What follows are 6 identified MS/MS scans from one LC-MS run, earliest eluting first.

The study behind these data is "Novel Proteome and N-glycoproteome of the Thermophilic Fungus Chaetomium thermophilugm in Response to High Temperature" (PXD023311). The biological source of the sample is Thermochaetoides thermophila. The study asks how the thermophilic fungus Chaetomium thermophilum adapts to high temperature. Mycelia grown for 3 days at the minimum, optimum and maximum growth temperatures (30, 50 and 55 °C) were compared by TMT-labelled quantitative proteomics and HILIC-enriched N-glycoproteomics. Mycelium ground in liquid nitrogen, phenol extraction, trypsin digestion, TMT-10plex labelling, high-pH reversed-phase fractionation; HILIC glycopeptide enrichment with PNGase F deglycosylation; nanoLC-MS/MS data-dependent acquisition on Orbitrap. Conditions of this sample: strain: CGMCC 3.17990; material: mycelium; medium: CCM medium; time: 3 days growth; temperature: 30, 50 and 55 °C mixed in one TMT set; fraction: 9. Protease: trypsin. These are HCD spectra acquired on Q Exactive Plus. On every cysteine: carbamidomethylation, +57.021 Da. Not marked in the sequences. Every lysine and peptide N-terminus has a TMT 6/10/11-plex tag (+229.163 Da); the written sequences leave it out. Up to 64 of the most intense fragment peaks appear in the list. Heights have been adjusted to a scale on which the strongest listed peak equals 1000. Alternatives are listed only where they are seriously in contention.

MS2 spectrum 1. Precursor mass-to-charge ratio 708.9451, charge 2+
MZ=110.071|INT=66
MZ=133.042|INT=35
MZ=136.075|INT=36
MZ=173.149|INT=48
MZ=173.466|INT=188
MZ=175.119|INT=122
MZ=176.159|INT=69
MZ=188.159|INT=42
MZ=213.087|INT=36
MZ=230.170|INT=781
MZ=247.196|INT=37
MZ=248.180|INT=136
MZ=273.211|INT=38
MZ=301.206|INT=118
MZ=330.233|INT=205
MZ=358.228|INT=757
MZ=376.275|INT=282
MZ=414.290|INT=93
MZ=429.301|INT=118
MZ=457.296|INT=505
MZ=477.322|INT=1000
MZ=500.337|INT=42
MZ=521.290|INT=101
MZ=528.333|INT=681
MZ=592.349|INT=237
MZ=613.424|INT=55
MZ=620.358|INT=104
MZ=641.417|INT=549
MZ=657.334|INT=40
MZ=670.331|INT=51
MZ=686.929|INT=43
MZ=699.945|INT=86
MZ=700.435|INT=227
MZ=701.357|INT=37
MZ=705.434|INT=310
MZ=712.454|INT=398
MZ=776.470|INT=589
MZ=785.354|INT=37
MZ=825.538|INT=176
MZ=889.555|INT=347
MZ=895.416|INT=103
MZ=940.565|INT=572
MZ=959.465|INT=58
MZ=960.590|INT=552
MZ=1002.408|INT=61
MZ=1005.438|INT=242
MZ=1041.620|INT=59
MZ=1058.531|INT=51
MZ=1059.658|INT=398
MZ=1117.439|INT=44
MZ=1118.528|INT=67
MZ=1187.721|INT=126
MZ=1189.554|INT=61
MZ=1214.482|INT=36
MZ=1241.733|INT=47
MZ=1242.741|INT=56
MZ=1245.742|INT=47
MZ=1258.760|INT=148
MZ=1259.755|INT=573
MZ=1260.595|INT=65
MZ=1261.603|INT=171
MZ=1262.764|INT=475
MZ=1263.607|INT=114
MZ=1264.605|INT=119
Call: QVAIALDTK
Assignment confidence: near certain
Calculated mass: 1415.8754 Da
Error: +0.2 ppm
Backbone bonds with an ion: 8 of 8
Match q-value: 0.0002
Taxon: Chaetomium thermophilum
Identified fragments: {"y1": 376.275, "y2": 477.322, "y3": 592.349, "y4": 705.434, "y5": 776.470, "y6": 889.555, "y7": 960.590, "y8": 1059.658, "b1": 358.228, "b2": 457.296, "b3": 528.333, "b4": 641.417, "b5": 712.454, "b6": 825.538, "b7": 940.565, "b8": 1041.620, "a1": 330.233, "a2": 429.301, "a3": 500.337, "a4": 613.424, "parent-H2O^2": 699.945, "parent-NH3^2": 700.435, "intact tag": 230.170}

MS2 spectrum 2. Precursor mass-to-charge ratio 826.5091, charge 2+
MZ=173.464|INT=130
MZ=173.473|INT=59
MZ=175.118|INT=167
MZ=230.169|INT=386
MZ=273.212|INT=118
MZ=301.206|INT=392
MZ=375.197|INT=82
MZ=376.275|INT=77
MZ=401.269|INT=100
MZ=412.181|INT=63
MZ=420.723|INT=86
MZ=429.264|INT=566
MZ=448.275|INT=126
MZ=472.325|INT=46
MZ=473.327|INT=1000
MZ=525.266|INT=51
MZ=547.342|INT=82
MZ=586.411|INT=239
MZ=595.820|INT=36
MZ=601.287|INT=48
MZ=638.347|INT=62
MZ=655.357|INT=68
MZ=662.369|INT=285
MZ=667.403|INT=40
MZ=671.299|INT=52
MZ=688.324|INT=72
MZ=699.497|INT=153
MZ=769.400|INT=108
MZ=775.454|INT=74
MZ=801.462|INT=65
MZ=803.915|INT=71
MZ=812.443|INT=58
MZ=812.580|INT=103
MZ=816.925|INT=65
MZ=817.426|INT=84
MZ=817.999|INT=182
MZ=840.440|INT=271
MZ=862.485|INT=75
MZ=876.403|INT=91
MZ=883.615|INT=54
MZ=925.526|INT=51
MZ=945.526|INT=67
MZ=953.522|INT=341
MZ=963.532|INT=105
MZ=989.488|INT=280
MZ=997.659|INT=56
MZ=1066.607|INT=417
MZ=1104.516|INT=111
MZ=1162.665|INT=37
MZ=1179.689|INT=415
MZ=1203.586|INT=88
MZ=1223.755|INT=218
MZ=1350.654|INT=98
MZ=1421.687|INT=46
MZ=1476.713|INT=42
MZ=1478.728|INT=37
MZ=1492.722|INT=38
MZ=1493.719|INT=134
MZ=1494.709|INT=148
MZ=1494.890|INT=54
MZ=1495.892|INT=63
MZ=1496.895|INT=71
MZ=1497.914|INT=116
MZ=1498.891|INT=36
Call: AQPENAIILPK
Assignment confidence: near certain
Calculated mass: 1651.0074 Da
Error: -2.3 ppm
Backbone bonds with an ion: 9 of 10
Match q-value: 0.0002
Taxon: Chaetomium thermophilum
Identified fragments: {"y1": 376.275, "y2": 473.327, "y3": 586.411, "y4": 699.497, "y5": 812.580, "y6": 883.615, "y7": 997.659, "y9": 1223.755, "b1": 301.206, "b2": 429.264, "b4": 655.357, "b5": 769.400, "b6": 840.440, "b7": 953.522, "b8": 1066.607, "b9": 1179.689, "y10-H2O^2": 667.403, "b9-NH3": 1162.665, "a1": 273.212, "a2": 401.269, "a6": 812.443, "a7": 925.526, "parent-NH3^2": 817.999, "int PENA": 412.181, "int PENAI": 525.266, "int PENAII": 638.347, "intact tag": 230.169}

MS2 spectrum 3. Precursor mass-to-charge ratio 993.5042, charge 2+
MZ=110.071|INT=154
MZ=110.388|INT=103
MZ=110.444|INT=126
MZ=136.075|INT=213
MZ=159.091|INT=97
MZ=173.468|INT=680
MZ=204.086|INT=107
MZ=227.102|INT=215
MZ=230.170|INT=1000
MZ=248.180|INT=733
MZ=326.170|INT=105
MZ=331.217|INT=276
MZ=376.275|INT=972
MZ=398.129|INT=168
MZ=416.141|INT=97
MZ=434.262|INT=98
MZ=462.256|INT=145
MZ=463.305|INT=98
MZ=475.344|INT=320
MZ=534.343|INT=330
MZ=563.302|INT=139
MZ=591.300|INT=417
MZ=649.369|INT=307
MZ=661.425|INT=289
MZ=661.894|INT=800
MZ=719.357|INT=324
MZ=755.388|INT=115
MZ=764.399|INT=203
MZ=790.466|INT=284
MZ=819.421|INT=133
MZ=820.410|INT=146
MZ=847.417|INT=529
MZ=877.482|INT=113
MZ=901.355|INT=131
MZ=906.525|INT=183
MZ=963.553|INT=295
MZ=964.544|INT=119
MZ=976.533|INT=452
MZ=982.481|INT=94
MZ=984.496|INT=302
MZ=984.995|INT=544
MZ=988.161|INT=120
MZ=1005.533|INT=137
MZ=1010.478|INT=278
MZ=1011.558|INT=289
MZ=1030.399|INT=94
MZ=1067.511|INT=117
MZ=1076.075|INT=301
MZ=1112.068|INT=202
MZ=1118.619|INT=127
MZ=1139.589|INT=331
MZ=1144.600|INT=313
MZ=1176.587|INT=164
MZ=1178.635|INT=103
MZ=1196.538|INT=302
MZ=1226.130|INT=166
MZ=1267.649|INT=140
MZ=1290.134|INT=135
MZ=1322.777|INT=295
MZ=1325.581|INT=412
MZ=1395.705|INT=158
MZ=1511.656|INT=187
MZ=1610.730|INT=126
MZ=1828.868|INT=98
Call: TMEQQYGEEWVK
Assignment confidence: near certain
Calculated mass: 1984.9970 Da
Error: -1.6 ppm
Backbone bonds with an ion: 11 of 11
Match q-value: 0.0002
Taxon: Chaetomium thermophilum
Identified fragments: {"y1": 376.275, "y2": 475.344, "y3": 661.425, "y4": 790.466, "y6": 976.533, "y7": 1139.589, "y8": 1267.649, "y9": 1395.705, "b1": 331.217, "b2": 462.256, "b3": 591.300, "b4": 719.357, "b5": 847.417, "b6": 1010.478, "b7": 1067.511, "b8": 1196.538, "b9": 1325.581, "b10": 1511.656, "b11": 1610.730, "a2": 434.262, "a3": 563.302, "a5": 819.421, "a6": 982.481, "parent-H2O^2": 984.496, "parent-NH3^2": 984.995, "imm(Y)": 136.075, "imm(W)": 159.091, "intact tag": 230.170}

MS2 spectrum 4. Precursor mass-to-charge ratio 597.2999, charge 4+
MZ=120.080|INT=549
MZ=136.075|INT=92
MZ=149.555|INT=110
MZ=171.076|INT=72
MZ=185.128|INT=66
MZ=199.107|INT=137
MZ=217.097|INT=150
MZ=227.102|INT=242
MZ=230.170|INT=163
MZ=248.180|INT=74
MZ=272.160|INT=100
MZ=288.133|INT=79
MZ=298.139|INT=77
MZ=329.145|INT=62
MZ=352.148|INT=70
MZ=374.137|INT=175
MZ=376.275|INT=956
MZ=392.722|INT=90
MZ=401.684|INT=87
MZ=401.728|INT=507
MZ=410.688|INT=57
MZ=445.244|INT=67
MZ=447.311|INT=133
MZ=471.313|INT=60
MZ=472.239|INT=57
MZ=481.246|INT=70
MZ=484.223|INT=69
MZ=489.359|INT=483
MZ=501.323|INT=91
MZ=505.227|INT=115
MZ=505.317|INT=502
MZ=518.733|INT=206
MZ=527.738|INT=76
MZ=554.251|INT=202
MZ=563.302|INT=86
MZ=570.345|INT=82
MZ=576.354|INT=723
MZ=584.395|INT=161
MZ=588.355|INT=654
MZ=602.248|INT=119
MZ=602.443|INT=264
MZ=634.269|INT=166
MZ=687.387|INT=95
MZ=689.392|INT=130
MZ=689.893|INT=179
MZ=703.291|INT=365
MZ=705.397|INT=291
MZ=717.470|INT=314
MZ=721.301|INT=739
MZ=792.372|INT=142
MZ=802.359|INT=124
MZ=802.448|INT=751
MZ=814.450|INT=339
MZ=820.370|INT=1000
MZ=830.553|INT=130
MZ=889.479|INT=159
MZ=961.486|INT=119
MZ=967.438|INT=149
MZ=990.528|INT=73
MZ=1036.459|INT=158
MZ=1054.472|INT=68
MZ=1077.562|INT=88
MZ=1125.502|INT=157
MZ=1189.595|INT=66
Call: CDESVFSALASTSPEAEK
Assignment confidence: near certain
Calculated mass: 2385.1776 Da
Error: -3.0 ppm
Backbone bonds with an ion: 15 of 17
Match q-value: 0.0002
Taxon: Chaetomium thermophilum
Identified fragments: {"y1": 376.275, "y2": 505.317, "y3": 576.354, "y4": 705.397, "y5": 802.448, "y5^2": 401.728, "y6": 889.479, "y6^2": 445.244, "y7": 990.528, "y8": 1077.562, "b2": 505.227, "b3": 634.269, "b4": 721.301, "b5": 820.370, "b6": 967.438, "b7": 1054.472, "b8": 1125.502, "y4-H2O": 687.387, "y5-H2O^2": 392.722, "b4-H2O": 703.291, "b5-H2O": 802.359, "b7-H2O": 1036.459, "a5": 792.372, "int AL": 185.128, "int PE-CO": 199.107, "int PE": 227.102, "int SAL": 272.160, "int PEA": 298.139, "imm(F)": 120.080, "intact tag": 230.170}
Further peaks fit a co-eluting peptide: LSASPEM[+15.9949]LDLLK (3+, m/z 597.68): y2 489.359, b3 501.323, b4 588.355, y3 602.443, y4 717.470, b6 814.450, y5 830.553, b7 961.486, b9 1189.595

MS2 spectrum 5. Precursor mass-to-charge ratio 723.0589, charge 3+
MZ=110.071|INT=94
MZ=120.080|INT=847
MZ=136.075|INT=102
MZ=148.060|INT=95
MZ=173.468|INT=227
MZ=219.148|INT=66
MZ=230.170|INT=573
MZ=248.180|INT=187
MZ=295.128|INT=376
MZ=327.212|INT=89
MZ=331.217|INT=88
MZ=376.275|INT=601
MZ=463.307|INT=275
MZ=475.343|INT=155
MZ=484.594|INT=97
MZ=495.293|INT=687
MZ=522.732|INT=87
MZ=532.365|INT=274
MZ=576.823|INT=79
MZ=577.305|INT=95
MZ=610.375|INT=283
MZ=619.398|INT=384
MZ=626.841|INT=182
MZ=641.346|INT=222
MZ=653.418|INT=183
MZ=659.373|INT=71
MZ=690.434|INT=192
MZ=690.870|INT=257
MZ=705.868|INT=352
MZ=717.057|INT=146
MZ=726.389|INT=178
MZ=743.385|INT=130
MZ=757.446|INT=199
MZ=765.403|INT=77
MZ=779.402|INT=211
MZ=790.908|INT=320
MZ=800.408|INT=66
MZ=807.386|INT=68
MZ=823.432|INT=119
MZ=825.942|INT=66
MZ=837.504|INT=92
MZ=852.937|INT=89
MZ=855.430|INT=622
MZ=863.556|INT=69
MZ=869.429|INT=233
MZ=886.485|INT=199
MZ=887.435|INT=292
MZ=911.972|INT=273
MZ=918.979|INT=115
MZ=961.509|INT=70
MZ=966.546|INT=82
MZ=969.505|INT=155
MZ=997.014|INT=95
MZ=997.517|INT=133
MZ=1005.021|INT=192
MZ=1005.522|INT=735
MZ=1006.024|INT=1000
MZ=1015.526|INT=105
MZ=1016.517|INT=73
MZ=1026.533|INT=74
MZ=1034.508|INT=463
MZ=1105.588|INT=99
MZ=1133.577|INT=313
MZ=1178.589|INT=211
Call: TWKDYEEFFSK
Assignment confidence: near certain
Calculated mass: 2166.1606 Da
Error: -2.6 ppm
Backbone bonds with an ion: 9 of 10
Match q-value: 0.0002
Taxon: Chaetomium thermophilum
Identified fragments: {"y1": 376.275, "y2": 463.307, "y3": 610.375, "y4": 757.446, "y5": 886.485, "y6": 1015.526, "y7": 1178.589, "y9^2": 825.942, "y10^2": 918.979, "b1": 331.217, "b4^2": 495.293, "b5^2": 576.823, "b6^2": 641.346, "b7^2": 705.868, "b8^2": 779.402, "b9^2": 852.937, "y6-H2O": 997.517, "parent-H2O^3": 717.057, "int WKD": 659.373, "imm(F)": 120.080, "imm(Y)": 136.075, "intact tag": 230.170}

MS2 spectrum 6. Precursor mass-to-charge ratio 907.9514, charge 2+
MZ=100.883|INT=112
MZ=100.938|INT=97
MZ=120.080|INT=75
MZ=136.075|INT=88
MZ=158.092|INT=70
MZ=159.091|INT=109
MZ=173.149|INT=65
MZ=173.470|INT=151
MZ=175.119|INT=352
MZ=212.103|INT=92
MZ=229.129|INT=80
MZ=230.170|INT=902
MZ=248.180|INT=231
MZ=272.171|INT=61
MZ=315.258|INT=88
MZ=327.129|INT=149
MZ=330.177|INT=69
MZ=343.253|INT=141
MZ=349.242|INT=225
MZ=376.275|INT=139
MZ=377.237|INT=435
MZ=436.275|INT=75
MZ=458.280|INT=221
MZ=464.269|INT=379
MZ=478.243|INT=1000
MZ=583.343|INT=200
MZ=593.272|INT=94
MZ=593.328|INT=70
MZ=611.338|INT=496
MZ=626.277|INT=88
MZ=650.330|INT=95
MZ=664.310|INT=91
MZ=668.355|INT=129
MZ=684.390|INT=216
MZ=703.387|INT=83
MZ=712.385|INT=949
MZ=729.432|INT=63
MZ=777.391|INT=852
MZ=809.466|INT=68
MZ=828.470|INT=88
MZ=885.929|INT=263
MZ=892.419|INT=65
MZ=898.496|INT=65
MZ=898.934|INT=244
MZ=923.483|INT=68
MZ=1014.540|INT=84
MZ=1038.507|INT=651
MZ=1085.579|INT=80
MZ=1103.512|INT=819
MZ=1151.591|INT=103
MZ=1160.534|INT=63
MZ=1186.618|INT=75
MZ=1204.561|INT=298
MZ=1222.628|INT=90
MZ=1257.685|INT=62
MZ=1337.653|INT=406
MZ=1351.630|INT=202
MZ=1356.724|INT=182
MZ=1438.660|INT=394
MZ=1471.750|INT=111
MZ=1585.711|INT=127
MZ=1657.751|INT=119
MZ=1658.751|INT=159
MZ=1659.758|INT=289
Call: FSFTPNDIADMTAR
Assignment confidence: near certain
Calculated mass: 1813.8872 Da
Error: +0.6 ppm
Backbone bonds with an ion: 10 of 13
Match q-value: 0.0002
Taxon: Chaetomium thermophilum
Identified fragments: {"y1": 175.119, "y4": 478.243, "y5": 593.272, "y6": 664.310, "y7": 777.391, "y8": 892.419, "y10": 1103.512, "y11": 1204.561, "y12": 1351.630, "y13": 1438.660, "b1": 377.237, "b2": 464.269, "b3": 611.338, "b4": 712.385, "b6": 923.483, "b7": 1038.507, "b8": 1151.591, "b9": 1222.628, "b10": 1337.653, "y1-NH3": 158.092, "y2-NH3": 229.129, "y3-NH3": 330.177, "b3-H2O": 593.328, "a1": 349.242, "a2": 436.275, "a3": 583.343, "a4": 684.390, "int PN": 212.103, "int PND": 327.129, "int PNDIAD": 626.277, "imm(F)": 120.080, "intact tag": 230.170}
Further peaks fit a co-eluting peptide: IDGLTAGETGLWVPR (2+, m/z 907.50): y2 272.171, b2 458.280, b5 729.432, y7 828.470, y9 1014.540, y10 1085.579, y11 1186.618, b11 1257.685, y13 1356.724, y14 1471.750